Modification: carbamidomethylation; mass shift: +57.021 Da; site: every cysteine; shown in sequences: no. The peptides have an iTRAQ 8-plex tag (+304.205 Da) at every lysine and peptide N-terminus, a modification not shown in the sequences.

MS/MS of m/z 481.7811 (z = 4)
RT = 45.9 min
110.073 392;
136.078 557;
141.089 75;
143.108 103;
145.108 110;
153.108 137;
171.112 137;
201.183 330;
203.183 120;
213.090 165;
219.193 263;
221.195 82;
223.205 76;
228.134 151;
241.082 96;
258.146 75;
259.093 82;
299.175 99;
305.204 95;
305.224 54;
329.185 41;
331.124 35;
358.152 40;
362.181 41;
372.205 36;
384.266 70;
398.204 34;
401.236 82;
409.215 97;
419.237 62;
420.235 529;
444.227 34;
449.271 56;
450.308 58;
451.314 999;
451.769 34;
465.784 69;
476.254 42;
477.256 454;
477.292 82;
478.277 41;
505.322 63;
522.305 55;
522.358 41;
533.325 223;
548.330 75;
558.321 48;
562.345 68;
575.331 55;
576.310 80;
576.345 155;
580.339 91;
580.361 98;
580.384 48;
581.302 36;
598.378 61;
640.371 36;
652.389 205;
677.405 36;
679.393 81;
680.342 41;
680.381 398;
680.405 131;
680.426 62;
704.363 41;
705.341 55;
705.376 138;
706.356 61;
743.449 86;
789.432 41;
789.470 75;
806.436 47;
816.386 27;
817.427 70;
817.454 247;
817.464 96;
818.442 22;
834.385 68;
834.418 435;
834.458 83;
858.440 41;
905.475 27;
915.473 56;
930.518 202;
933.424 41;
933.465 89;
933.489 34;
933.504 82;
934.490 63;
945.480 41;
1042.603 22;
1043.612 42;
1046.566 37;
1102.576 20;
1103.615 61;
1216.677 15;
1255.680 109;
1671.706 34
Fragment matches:
mz,ion
451.314,y_1 +K
598.378,y_2 +F
420.235,b_1 +D
533.325,b_2 +L
680.381,b_3 +F
817.454,b_4 +H
409.215,b_4^2
930.518,b_5 +L
1043.612,b_6 +L
522.305,b_6^2
1255.680,b_8 +PD
580.361,y_2-H2O
505.322,a_2
652.389,a_3
477.292,precursor-H2O^4
110.073,immonium H
305.204,tag ion
Putative IDs: {"DLFHLLPDAFK": "confident"}
Monoisotopic mass: 1923.1079 Da
Error: -6.6 ppm
Matched intensity: 36%
Bond coverage: 9 of 10
Precursor neutral mass: 1923.095 Da
Residues the ladder does not order: P7-D8

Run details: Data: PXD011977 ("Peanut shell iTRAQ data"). Sample origin: Arachis hypogaea. Sample details: run type: fraction series; material: shell; extract: high-pH reversed-phase peptide fraction; itraq channels: mixed treatment conditions. Proteins were digested with trypsin. Measured on TripleTOF 5600.